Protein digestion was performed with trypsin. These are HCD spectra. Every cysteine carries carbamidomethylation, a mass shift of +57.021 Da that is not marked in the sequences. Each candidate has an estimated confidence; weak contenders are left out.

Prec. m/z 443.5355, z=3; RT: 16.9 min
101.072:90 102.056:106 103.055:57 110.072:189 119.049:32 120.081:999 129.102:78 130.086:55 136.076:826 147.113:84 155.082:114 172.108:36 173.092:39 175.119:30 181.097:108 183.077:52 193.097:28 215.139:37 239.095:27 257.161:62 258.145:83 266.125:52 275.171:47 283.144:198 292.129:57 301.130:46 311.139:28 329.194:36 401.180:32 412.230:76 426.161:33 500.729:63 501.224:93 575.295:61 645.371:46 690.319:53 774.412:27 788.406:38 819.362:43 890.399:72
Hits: {"FYQAEDYHQK": 0.99}
Calculated monoisotopic mass: 1327.5833 Da | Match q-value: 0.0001
Explained peaks:
- y(1), 147.113
- y(2), 275.171
- y(3), 412.230
- y(4), 575.295
- y(5), 690.319
- y(6), 819.362
- y(7), 890.399
- b(2), 311.139
- y(1)-18, 129.102
- y(1)-17, 130.086
- y(2)-18, 257.161
- y(2)-17, 258.145
- y(6)-18^2+, 401.180
- y(8)-18^2+, 500.729
- y(8)-17^2+, 501.224
- a(2), 283.144
- HQ internal, 266.125
- YQ internal, 292.129
- YH internal, 301.130
- Q immonium, 101.072
- E immonium, 102.056
- H immonium, 110.072
- F immonium, 120.081
- Y immonium, 136.076